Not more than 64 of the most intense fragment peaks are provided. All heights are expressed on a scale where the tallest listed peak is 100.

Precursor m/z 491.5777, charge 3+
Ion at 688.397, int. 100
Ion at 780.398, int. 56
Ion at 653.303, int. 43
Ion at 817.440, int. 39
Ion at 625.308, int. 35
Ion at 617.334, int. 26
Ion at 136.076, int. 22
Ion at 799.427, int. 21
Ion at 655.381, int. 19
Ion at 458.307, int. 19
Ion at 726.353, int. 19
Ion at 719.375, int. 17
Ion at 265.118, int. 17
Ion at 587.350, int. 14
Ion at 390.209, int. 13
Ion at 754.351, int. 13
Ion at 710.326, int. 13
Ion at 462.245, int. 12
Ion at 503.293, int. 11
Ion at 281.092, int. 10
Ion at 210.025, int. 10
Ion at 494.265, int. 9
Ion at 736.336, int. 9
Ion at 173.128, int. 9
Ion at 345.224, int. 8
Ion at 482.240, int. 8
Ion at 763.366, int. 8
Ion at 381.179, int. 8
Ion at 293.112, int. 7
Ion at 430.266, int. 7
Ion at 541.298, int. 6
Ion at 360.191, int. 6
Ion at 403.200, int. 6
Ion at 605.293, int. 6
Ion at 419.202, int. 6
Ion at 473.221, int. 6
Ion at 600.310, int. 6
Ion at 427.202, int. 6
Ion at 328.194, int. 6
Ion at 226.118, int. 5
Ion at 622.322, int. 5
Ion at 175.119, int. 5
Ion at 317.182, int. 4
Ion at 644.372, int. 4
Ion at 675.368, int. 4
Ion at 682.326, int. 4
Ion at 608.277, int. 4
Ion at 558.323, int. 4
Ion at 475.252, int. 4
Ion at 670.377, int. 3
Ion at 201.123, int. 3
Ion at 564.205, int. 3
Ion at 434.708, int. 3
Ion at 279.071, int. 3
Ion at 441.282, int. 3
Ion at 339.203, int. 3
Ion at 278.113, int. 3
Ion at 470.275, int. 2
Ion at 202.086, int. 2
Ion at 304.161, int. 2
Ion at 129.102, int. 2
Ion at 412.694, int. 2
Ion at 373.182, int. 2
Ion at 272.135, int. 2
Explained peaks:
y3: 381.18
y4: 494.27
y5: 622.32
y6: 719.38
y6++: 360.19
b2: 272.14
b3: 419.20
b5: 653.30
b6: 754.35
y1-H2O: 129.10
y3-CH4SO: 317.18
y4-CH4SO: 430.27
y5-CH4SO: 558.32
y5-NH3: 605.29
y6-CH4SO: 655.38
y6-CH4SO++: 328.19
b6-H2O: 736.34
a5: 625.31
a6: 726.35
int PQI: 339.20
Imm-Y: 136.08
Assignment: RDFAYTPQISM[Oxidation]K [secure]
Monoisotopic mass: 1471.7130 Da
Precursor error: -1.1 ppm
Share of listed intensity explained: 33%
Source protein: 3-beta hydroxysteroid dehydrogenase/isomerase domain-containing protein (CHLRE_12g518650v5, A8J664)
Probably co-isolated: YETELGLR/2 at m/z 490.76, with y1 175.12, b2 293.11, y3 345.22, y4 458.31, y5 587.35, y6 688.40, y7 817.44

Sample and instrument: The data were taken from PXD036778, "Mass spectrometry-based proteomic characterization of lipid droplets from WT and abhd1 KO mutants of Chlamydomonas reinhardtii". Derived from Chlamydomonas reinhardtii. Sample conditions: material: isolated lipid droplets; treatment: nitrogen starvation; genotype: abhd1-1 knockout. The peptides come from proteins digested with trypsin. The measurements were made on Q Exactive HF.